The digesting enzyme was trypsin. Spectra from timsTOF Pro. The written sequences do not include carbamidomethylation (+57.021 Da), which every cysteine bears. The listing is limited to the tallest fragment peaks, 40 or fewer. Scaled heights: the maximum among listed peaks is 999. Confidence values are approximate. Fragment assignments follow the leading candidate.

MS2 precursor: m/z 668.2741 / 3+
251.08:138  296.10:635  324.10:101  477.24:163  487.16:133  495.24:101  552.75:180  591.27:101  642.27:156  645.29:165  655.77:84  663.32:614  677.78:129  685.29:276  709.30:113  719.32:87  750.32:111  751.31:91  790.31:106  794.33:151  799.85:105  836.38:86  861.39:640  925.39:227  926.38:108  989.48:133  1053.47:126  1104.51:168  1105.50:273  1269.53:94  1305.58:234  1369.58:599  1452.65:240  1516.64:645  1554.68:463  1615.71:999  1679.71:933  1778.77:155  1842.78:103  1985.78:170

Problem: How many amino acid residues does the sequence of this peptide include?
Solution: It has 15 residues.

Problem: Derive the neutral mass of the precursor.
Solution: Take the m/z, subtract 1.00728, multiply what remains by 3, and you get 2001.800 Da.

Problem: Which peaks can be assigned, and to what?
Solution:
| m/z | ion |
|---|---|
| 477.24 | y4 |
| 663.32 | y5 +W |
| 925.39 | y7 +M(+15.99)D |
| 1053.47 | y8 +K |
| 1369.58 | y11 +SND |
| 685.29 | y11^2 |
| 1516.64 | y12 +F |
| 1679.71 | y13 +Y |
| 1842.78 | y14 +Y |
| 324.10 | b2 +CY |
| 487.16 | b3 +Y |
| 989.48 | y8-CH4SO |
| 1104.51 | y9-CH4SO |
| 1305.58 | y11-CH4SO |
| 1452.65 | y12-CH4SO |
| 750.32 | y12-NH3^2 |
| 1615.71 | y13-CH4SO |
| 1778.77 | y14-CH4SO |
| 296.10 | a2 |

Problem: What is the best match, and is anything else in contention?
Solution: CYYFSNDKM(+15.99)DWQSSR - 0.99

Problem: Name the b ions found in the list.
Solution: b2 and b3.